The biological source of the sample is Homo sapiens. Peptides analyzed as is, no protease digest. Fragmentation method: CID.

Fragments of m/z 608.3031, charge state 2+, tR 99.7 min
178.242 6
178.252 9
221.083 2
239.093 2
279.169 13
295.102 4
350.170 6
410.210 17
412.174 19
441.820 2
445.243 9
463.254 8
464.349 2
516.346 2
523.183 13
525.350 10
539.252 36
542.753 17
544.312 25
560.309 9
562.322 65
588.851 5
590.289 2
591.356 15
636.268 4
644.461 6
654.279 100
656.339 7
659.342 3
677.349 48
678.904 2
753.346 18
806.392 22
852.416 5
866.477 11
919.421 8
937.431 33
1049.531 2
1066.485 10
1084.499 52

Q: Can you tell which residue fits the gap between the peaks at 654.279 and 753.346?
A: Spacing 99.067 -> valine (V), residue mass 99.068.

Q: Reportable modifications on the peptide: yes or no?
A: No.

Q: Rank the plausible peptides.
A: VYTVVDEMFL
Assignment confidence: very strong
Not ruled out: none

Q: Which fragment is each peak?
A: y(5) at 654.279 | b(5) at 562.322 | b(9) at 1084.499 | b(6) at 677.349 | y(4) at 539.252 | b(8) at 937.431 | b(5)-H2O at 544.312 | b(7) at 806.392 | y(6) at 753.346 | y(3) at 410.210 | y(2) at 279.169 | internal DEMF at 523.183 | b(9)-H2O at 1066.485 | b(4)-H2O at 445.243 | b(4) at 463.254 | b(8)-H2O at 919.421 | y(7) at 852.416 | y(5)-H2O at 636.268 | b(6)-H2O at 659.342

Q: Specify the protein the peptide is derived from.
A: AP-2 complex subunit sigma (AP2S1, P53680), residues 110 to 119.

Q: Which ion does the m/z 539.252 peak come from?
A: m/z 539.252 is assigned as y(4), that is, the last 4 residues (EMFL), charge 1+.

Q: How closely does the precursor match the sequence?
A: The expected m/z is 608.3019, making the error +1.9 ppm.

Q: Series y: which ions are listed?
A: y2, y3, y4, y5, y6 and y7.